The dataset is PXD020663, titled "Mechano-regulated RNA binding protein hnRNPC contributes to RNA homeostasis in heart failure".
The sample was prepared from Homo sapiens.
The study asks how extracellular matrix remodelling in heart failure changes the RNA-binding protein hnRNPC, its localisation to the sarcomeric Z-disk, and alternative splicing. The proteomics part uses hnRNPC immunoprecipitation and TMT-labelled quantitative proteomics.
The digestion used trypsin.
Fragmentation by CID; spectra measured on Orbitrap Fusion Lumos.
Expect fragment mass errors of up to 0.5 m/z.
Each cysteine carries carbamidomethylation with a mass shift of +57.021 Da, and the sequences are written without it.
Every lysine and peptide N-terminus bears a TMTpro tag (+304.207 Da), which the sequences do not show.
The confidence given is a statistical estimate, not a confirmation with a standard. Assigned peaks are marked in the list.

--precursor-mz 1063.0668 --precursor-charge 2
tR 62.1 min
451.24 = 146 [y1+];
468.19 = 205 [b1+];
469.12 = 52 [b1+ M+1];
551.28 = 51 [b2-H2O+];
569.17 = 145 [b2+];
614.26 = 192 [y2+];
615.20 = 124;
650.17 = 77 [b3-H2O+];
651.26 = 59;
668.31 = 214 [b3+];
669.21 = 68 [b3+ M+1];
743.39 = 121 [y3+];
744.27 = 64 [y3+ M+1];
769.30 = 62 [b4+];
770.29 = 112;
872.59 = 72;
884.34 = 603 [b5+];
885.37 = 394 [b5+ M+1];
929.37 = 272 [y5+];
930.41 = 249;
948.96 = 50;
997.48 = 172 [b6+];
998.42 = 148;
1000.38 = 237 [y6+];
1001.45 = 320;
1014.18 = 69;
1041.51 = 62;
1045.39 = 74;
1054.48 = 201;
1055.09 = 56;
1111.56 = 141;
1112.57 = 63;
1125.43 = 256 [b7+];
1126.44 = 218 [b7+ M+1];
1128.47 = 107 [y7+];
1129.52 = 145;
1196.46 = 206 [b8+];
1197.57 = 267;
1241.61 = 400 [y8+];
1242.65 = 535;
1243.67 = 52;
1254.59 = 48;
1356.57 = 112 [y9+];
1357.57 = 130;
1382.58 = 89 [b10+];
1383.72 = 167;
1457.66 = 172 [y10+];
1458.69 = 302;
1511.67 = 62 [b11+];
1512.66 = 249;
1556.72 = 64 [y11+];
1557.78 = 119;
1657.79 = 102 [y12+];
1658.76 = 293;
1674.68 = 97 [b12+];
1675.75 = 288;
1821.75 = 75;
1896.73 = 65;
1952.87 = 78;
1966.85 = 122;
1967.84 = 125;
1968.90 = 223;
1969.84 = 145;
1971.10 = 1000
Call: YTVTDLQAGEEYK [very high]
PTMs: only the fixed ones
Molecular formula: C83[13C]14H151N17[15N]4O31
Calculated monoisotopic mass: 2124.1236 Da
Mass error: -2.1 ppm
Matched intensity: 44%
Backbone bonds with an ion: 11 of 12
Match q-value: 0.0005
Precursor neutral mass: 2124.119 Da
Order not fixed by the main ion series: G9-E10